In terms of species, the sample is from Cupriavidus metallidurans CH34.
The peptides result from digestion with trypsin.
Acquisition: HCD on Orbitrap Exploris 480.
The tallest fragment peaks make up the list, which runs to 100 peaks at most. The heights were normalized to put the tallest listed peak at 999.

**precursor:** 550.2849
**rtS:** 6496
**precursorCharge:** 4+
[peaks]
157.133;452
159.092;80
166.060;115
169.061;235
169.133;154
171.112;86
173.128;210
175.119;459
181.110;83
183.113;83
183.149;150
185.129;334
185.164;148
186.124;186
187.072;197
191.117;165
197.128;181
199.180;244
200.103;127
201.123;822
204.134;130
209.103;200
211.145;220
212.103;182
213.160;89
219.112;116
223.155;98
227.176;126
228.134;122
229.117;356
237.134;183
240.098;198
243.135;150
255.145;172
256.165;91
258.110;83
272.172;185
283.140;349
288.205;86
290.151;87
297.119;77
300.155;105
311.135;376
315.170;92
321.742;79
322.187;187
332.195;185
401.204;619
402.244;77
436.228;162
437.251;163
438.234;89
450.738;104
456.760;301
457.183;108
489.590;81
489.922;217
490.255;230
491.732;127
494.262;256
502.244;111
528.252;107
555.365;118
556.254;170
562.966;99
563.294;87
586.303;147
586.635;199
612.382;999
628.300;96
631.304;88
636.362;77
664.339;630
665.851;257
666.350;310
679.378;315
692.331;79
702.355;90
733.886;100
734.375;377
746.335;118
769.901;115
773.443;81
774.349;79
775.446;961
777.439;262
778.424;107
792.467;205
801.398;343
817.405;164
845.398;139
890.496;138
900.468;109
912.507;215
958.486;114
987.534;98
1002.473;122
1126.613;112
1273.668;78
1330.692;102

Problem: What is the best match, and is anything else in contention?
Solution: EGAALAFAHGFN(deam)VHYGAVIPR
Est. probability: 95%

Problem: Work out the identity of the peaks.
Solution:
169.061 b(2)-H2O
175.119 y(1)
187.072 b(2)
200.103 GAA internal
228.134 GAV internal
240.098 b(3)-H2O
255.145 y(2)-NH3
256.165 AAL internal
258.110 b(3)
272.172 y(2)
290.151 AFA internal
311.135 b(4)-H2O
332.195 LAF internal
456.760 y(8)++
457.183 HGFN(deam) internal
489.922 y(13)+++
490.255 y(13)+++ M+1
555.365 y(5)
586.303 y(16)+++
586.635 y(16)+++ M+1
612.382 y(6)
665.851 y(12)++
666.350 y(12)++ M+1
734.375 y(13)++
769.901 y(14)++
775.446 y(7)
912.507 y(8)
1126.613 y(10)
1273.668 y(11)
1330.692 y(12)

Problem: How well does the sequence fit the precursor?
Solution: Referenced to the computed m/z of 550.2840, the error is +1.6 ppm.

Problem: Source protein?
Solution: Ketol-acid reductoisomerase (NADP(+)) (ilvC, Q1LPX7), residues 99 to 119.

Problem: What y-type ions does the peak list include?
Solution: y1, y2, y5, y6, y7, y8, y10, y11, y12, y13, y14 and y16.

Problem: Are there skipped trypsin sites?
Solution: No site was missed.